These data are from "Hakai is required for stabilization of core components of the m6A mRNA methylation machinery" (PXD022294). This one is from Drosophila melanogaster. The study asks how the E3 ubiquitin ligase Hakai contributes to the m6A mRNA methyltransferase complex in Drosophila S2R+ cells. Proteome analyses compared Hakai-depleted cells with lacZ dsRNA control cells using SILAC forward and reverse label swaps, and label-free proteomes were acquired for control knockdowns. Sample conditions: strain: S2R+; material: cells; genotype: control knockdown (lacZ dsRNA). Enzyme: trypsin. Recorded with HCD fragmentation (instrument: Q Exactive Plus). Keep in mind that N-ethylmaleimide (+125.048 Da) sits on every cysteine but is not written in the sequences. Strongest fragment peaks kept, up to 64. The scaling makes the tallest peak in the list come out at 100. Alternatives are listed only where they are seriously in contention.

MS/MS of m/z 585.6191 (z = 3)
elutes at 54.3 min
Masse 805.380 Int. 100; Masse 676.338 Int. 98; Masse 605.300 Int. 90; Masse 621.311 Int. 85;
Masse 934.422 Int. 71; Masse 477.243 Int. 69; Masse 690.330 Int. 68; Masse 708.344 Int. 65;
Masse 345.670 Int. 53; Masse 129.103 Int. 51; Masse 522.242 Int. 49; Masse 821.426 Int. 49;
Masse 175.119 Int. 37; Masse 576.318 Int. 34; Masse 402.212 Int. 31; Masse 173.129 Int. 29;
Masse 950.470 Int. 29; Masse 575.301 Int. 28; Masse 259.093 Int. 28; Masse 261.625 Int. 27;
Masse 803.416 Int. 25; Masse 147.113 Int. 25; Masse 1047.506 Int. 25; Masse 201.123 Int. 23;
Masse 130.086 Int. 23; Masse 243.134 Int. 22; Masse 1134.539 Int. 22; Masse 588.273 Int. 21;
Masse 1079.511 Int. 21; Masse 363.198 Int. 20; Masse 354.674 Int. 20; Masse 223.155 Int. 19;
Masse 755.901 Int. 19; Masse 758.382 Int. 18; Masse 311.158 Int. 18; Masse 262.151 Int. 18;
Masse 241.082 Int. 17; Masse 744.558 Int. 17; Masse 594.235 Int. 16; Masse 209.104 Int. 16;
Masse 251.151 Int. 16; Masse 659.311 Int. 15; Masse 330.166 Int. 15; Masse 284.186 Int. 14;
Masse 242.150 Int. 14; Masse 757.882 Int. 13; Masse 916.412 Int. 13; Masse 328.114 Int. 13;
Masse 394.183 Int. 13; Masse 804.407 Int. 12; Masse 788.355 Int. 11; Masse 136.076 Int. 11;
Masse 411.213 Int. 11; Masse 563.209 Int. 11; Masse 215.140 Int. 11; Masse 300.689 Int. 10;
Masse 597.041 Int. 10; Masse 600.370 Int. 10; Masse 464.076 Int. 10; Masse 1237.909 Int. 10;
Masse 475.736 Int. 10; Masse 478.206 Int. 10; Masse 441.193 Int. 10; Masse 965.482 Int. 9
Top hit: HQQQVSLEEAQNTSR, 99%
PTMs: none | Monoisotopic mass: 1753.8343 Da | Precursor mass error: +0.6 ppm | Backbone bonds with an ion: 12 of 14 | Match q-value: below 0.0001 | From protein: Ras-like protein 2 (Ras64B, P04388) | Protein's organism: Drosophila melanogaster | Measured neutral mass: 1753.835 Da | Order not fixed by the main ion series: H1-Q3
Matched peaks:
173.129: int(SL-28)
175.119: y1
201.123: int(SL)
215.140: int(LE-28)
241.082: int(EE-18)
243.134: int(LE)
259.093: int(EE)
261.625: b4^2
262.151: y2
311.158: b5^2
330.166: int(SLE)
345.670: b6-18^2
354.674: b6^2
363.198: y3
394.183: b3
402.212: b7-18^2
411.213: b7^2
475.736: b8^2
477.243: y4
522.242: b4
588.273: y5-17
605.300: y5
621.311: b5
659.311: y6-17
676.338: y6
690.330: b6-18
708.344: b6
788.355: y7-17
803.416: b7-18
804.407: b7-17
805.380: y7
821.426: b7
916.412: y8-18
934.422: y8
950.470: b8
1047.506: y9
1079.511: b9
1134.539: y10